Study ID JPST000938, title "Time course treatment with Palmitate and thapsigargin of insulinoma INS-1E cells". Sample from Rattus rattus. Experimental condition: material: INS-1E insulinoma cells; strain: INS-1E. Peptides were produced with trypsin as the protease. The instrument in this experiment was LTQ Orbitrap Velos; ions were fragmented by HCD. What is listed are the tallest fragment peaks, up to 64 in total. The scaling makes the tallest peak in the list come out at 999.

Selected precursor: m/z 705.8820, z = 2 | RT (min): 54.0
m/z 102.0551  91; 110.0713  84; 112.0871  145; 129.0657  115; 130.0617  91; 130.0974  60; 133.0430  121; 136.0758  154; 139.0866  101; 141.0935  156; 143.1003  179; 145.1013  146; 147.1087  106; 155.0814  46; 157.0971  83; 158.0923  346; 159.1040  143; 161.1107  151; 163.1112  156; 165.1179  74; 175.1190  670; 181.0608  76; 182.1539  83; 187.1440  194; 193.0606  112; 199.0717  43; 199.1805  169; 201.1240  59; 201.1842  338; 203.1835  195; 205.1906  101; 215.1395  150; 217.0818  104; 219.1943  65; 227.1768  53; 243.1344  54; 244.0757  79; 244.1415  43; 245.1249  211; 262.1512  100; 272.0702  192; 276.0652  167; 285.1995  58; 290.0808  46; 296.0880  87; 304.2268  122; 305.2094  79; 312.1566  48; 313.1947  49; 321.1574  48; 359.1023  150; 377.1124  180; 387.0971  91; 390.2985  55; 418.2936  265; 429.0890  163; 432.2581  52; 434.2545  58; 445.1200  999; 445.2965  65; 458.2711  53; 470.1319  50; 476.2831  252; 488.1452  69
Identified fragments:
  102.0551 imm(E)
  112.0871 imm(R-NH3)
  133.0430 imm(C(cam))
  158.0923 y1-NH3
  175.1190 y1
  244.1415 y2-H2O
  245.1249 y2-NH3
  262.1512 y2
  305.2094 cleaved tag
  359.1023 C[Carbamidomethyl]DT-H2O internal
  377.1124 C[Carbamidomethyl]DT internal
  390.2985 a1
  418.2936 b1
  458.2711 y4-H2O
  476.2831 y4
Candidate sequences:
1) [iTRAQ8plex]-LIEC[Carbamidomethyl]DTLSR: 99%
PTMs: an iTRAQ 8-plex tag on the N-terminus and carbamidomethylation on C4
Elemental formula: C52[13C]7H103N16[15N]O20S
Precursor error: +0.2 ppm
Cleavages seen: 4 of 8